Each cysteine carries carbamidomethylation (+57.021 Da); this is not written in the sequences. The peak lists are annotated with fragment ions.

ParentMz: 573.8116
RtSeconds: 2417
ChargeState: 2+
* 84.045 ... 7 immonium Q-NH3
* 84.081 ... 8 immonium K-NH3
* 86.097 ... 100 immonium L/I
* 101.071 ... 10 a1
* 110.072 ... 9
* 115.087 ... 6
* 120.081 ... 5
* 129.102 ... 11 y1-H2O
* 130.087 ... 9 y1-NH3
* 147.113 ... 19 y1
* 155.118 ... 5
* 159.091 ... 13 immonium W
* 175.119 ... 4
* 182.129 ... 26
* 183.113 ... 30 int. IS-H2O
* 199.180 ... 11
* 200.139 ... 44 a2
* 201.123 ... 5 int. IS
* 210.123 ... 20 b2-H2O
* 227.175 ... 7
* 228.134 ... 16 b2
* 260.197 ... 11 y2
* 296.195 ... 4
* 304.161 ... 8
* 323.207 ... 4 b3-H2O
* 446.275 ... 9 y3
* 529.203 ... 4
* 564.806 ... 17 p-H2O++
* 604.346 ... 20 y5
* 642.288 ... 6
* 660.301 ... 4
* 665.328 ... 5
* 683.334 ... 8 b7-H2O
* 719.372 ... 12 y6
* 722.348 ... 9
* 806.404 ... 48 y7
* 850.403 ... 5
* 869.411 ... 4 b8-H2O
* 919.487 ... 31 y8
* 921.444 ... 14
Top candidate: QVISDGTWLK
ID confidence: 99%
Next best: none
PTMs: none; Backbone bonds with an ion: 7 of 9; From protein: ABC transporter substrate-binding protein (RAM_46495, A0A9R0P7P3); Taxon: Amycolatopsis mediterranei; Stretches of unproven order: Q1-V2, G6-T7

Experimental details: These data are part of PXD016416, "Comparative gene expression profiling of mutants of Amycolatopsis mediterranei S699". Organism of origin: Amycolatopsis mediterranei S699. Conditions of this sample: material: cells. Proteins were proteolysed with trypsin. MS used: Q Exactive.